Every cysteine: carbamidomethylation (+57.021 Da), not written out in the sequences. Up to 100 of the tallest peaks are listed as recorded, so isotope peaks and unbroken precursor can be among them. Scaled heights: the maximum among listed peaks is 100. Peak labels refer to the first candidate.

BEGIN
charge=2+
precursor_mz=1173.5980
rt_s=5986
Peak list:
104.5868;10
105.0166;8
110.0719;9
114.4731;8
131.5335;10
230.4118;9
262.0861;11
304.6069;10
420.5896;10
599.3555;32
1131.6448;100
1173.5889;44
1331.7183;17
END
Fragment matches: y11 at 1131.64, y5 at 599.36, y13 at 1331.72, b2 at 262.09
Proposed peptide: TCIAQQQGGAAEPGPAPIPVEVR
Match probability: 0.60
Other possibilities: none found

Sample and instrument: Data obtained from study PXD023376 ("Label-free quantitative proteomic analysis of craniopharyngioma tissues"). The origin of the sample is Homo sapiens. The sample: material: tumor tissue; clinical group: adamantinomatous craniopharyngioma. Digestion protease: trypsin. Note that the data were acquired on Q Exactive Plus with HCD fragmentation.